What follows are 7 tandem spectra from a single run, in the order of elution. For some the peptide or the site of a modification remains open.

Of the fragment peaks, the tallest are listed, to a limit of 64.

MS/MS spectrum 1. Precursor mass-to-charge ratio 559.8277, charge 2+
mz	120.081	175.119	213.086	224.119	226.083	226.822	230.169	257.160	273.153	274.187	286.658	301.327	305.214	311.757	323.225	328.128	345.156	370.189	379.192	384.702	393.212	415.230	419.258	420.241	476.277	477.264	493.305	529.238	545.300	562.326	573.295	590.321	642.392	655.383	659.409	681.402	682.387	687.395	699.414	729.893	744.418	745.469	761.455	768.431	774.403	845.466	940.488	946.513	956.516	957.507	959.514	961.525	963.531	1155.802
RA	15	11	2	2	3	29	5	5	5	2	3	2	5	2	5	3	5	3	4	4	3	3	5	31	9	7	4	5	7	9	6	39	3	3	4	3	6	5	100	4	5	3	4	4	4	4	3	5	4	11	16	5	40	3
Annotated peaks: y(1) at 175.119, y(2)-NH3 at 257.160, y(2) at 274.187, tag ion at 305.214, y(4)-NH3 at 415.230, b(1) at 420.241, b(2) at 477.264, y(6) at 642.392, y(7)-H2O at 681.402, y(7)-NH3 at 682.387, b(4) at 687.395, y(7) at 699.414, b(5) at 744.418, b(6) at 845.466
Proposed sequence: [+304.2071]-N[+0.9840]GPIGTVR
Confidence in the match: 0.99
Observed mass: 1117.641 Da

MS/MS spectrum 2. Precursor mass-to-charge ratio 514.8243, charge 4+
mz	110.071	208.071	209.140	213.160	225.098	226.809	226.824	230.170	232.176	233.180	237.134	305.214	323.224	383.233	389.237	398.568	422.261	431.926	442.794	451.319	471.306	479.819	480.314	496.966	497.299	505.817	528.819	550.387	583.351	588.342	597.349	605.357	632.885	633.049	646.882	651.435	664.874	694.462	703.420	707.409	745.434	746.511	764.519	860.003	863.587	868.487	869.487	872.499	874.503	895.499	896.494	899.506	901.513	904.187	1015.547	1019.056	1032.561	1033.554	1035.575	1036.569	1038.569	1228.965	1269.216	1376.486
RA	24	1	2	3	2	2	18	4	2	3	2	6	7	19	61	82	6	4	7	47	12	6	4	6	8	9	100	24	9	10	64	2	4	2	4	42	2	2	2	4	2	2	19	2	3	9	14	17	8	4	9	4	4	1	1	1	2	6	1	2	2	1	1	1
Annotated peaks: immonium H at 110.071, int(HV-CO) at 209.140, int(VL) at 213.160, int(HV) at 237.134, tag ion at 305.214, b(5)+++ at 398.568, b(2)++ at 442.794, y(1) at 451.319, b(3)++ at 471.306, b(4)++ at 528.819, y(2) at 550.387, b(5)-H2O++ at 588.342, b(5)++ at 597.349, int(K[+304.2071]GN[+0.9840]) at 605.357, b(6)++ at 646.882, y(3) at 651.435, b(7)++ at 703.420, b(8)-NH3++ at 745.434, y(4)-H2O at 746.511, y(4) at 764.519, y(5) at 863.587
Proposed sequence: [+304.2071]-FK[+304.2071]GN[+0.9840]HVLTVK[+304.2071]
Confidence in the match: 0.99
Observed mass: 2055.268 Da

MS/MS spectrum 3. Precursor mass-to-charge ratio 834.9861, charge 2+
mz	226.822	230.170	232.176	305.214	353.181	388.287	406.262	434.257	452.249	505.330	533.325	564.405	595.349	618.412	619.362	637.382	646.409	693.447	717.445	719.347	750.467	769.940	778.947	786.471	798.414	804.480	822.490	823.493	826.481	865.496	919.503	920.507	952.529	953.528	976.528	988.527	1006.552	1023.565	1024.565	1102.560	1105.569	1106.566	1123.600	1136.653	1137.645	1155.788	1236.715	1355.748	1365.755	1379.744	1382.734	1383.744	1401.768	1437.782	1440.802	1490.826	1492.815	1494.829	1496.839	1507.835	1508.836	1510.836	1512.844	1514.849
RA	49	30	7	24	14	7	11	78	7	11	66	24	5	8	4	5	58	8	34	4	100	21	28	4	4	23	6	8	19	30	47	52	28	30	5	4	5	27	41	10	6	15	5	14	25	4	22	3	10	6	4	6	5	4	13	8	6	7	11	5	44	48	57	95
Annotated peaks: tag ion at 305.214, a(1) at 406.262, b(1) at 434.257, a(2) at 505.330, b(2) at 533.325, y(2) at 564.405, a(3) at 618.412, b(3) at 646.409, y(3) at 693.447, b(4) at 717.445, y(4) at 750.467, b(5)-H2O at 786.471, b(5) at 804.480, parent-NH3++ at 826.481, y(5) at 865.496, b(6) at 919.503, b(6) M+1 at 920.507, y(6) at 952.529, y(6) M+1 at 953.528, b(7) at 976.528, y(7) at 1023.565, b(8) at 1105.569, y(8) at 1136.653
Proposed sequence: [+304.2071]-EVIASN[+0.9840]GEK[+304.2071]L
Confidence in the match: 0.99
Observed mass: 1667.958 Da

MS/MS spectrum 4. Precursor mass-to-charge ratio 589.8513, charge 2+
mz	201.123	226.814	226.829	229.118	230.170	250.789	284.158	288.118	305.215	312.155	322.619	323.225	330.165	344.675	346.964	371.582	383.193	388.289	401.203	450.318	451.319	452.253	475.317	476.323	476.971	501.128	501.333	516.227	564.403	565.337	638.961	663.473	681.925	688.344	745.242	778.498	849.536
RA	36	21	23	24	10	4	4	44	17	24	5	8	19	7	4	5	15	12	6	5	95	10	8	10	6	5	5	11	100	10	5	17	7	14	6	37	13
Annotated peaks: a(2) at 201.123, b(2) at 229.118, int(TAD) at 288.118, tag ion at 305.215, b(3)-H2O at 312.155, b(3) at 330.165, b(4)-H2O at 383.193, b(4) at 401.203, y(1) at 451.319, b(5) at 516.227, y(2) at 564.403, y(3) at 663.473, y(4) at 778.498, y(5) at 849.536
Proposed sequence: DITADVLK[+304.2071]
Confidence in the match: 0.99
Observed mass: 1177.688 Da

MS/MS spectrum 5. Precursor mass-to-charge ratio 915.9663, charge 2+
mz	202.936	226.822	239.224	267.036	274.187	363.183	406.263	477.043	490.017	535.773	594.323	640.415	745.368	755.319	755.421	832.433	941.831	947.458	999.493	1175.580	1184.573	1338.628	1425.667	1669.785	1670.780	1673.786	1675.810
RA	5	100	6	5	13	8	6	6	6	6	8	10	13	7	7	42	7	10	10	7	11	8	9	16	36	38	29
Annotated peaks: y(2) at 274.187, b(1) at 406.263, b(4) at 755.421, y(7) at 832.433, y(8) at 947.458, b(6) at 999.493, y(10) at 1175.580, b(8) at 1184.573, y(11) at 1338.628, y(12) at 1425.667
Proposed sequence: [+304.2071]-TSYVEDANMLQ[+0.9840]VR
Confidence in the match: 0.90
Observed mass: 1829.918 Da

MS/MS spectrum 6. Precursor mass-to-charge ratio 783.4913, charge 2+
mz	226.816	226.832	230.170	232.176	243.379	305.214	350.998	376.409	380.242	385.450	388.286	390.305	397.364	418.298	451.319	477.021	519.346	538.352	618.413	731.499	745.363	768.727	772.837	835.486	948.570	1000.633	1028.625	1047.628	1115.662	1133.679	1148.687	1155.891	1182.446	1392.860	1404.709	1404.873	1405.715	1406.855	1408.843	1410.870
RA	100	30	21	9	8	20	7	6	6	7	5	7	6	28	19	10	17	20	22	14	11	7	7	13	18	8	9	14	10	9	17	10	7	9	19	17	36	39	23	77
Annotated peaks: tag ion at 305.214, a(1) at 390.305, b(1) at 418.298, y(1) at 451.319, b(2) at 519.346, y(2) at 538.352, b(3) at 618.413, b(4) at 731.499, y(5) at 835.486, y(6) at 948.570, a(7) at 1000.633, b(7) at 1028.625, y(7) at 1047.628, b(8) at 1115.662, y(8) at 1148.687
Proposed sequence: [+304.2071]-LTVLD[-18.0106]SLSK[+304.2071]
Confidence in the match: 0.50
Lower-ranked matches: [+304.2071]-LTVLDS[-18.0106]LSK[+304.2071], probability 0.40
The fragments leave the site open.
Observed mass: 1564.968 Da

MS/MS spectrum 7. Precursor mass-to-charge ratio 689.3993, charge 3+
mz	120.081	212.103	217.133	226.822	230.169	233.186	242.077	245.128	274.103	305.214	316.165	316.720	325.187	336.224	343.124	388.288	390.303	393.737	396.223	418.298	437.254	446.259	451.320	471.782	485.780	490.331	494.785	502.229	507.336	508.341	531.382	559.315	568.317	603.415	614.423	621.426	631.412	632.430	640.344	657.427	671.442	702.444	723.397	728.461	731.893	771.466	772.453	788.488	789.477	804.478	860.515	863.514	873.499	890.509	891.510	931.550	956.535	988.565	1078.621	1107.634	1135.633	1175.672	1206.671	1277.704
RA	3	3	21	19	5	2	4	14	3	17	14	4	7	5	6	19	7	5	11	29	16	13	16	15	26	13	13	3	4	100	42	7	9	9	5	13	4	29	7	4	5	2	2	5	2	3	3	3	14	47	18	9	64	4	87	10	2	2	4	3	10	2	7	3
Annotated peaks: immonium F at 120.081, int(PF-CO) at 217.133, int(PF) at 245.128, int(TGD) at 274.103, tag ion at 305.214, int(PFA) at 316.165, a(1) at 390.303, b(1) at 418.298, y(1) at 451.320, y(2)-H2O at 490.331, y(2) at 508.341, b(2) at 531.382, y(3)-H2O at 603.415, b(3)-H2O at 614.423, y(3) at 621.426, b(3) at 632.430, b(4)-H2O at 671.442, y(5)-NH3 at 772.453, y(5) at 789.477, b(5) at 804.478, y(6) at 860.515, a(6) at 863.514, b(6)-H2O at 873.499, b(6) at 891.510, y(7) at 931.550, b(7) at 988.565, y(8) at 1078.621, a(8) at 1107.634, b(8) at 1135.633, y(9) at 1175.672, b(9) at 1206.671, b(10) at 1277.704
Proposed sequence: [+304.2071]-LLTGDSPFAAN[-17.0265]ALGK[+304.2071]
Confidence in the match: 0.70
Observed mass: 2065.176 Da

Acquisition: Digestion: trypsin. Mass spectrometer: Orbitrap Fusion Lumos.